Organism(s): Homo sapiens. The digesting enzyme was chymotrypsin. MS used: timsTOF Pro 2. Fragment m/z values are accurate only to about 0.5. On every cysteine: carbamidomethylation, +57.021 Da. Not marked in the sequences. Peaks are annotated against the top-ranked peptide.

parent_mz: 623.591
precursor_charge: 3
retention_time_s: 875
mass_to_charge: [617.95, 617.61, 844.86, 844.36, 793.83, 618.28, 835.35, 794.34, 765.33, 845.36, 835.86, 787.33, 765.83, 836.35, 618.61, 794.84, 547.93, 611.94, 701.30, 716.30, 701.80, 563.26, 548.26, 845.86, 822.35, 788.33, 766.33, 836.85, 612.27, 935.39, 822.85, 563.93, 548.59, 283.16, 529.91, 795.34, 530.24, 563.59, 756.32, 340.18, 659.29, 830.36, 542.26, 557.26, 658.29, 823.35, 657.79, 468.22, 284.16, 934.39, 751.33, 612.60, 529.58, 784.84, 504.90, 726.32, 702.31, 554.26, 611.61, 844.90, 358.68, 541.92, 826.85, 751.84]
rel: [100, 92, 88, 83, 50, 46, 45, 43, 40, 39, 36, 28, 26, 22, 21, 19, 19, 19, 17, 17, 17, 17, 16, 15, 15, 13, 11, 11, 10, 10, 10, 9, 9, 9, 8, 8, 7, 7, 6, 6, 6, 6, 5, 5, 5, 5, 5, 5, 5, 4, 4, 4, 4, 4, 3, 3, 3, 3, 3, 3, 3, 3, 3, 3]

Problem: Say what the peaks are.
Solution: 283.16 y2 | 340.18 y3 | 358.68 b6^2 | 530.24 b4 | 541.92 y10^2 | 612.27 y6 | 617.95 p-H2O^3 | 657.79 b12^2 | 659.29 b5 | 701.30 b13^2 | 716.30 b6 | 765.33 b14^2 | 787.33 b7 | 788.33 b7 13C | 793.83 b15^2 | 835.35 b16-H2O^2 | 844.36 b16^2 | 934.39 b8 | 935.39 y9

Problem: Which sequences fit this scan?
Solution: REDEEGAFGEHGSQGTY - secure

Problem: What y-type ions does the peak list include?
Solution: y2, y3, y6, y9 and y10.

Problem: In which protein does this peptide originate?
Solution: Microtubule-associated protein 2 (MAP2, P11137), residues 51 to 67.